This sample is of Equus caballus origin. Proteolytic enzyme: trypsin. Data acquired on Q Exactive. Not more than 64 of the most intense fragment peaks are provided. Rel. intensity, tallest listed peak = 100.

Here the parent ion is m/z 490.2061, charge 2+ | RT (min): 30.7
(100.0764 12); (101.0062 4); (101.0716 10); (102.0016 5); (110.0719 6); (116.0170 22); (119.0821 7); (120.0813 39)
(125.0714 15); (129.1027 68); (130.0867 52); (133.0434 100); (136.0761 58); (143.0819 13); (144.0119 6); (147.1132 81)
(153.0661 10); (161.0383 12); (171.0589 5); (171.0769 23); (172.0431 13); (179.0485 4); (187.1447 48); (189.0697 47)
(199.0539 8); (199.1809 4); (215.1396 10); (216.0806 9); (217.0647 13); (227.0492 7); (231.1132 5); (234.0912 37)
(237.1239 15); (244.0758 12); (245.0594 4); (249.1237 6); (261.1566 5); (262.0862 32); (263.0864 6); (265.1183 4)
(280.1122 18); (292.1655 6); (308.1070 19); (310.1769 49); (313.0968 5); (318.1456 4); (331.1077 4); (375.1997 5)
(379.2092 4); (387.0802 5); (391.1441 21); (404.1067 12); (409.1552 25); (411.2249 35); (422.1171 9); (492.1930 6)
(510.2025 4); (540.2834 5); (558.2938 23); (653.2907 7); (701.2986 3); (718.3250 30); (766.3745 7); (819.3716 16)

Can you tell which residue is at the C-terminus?
The residue is lysine (K).

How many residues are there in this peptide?
It has 7 residues.

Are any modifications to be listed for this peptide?
Yes, the peptide bears carbamidomethylation on C1 and carbamidomethylation on C3.

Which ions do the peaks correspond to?
147.11 is y1, 310.18 is y2, 411.22 is y3, 558.29 is y4, 718.33 is y5, 819.37 is y6, 262.09 is b2, 422.12 is b3, 129.10 is y1-H2O, 130.09 is y1-NH3, 292.17 is y2-H2O, 540.28 is y4-H2O, 701.30 is y5-NH3, 244.08 is b2-H2O, 404.11 is b3-H2O, 133.04 is a1, 234.09 is a2, 231.11 is int. FT-H2O, 237.12 is int. TY-CO, 249.12 is int. FT, 265.12 is int. TY, 280.11 is int. C(+57.02)F-CO, 308.11 is int. C(+57.02)F, 391.14 is int. TC(+57.02)F-H2O, 409.16 is int. TC(+57.02)F, 510.20 is int. TC(+57.02)FT, 120.08 is Imm-F, 136.08 is Imm-Y

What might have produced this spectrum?
1. C(+57.02)TC(+57.02)FTYK, almost certain, 99%

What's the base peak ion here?
The peak at m/z 133.0434 is the ion a1, which here means the first residue (C), charge 1+, minus CO.

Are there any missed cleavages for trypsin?
No site was missed.

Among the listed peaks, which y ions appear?
y1, y2, y3, y4, y5 and y6.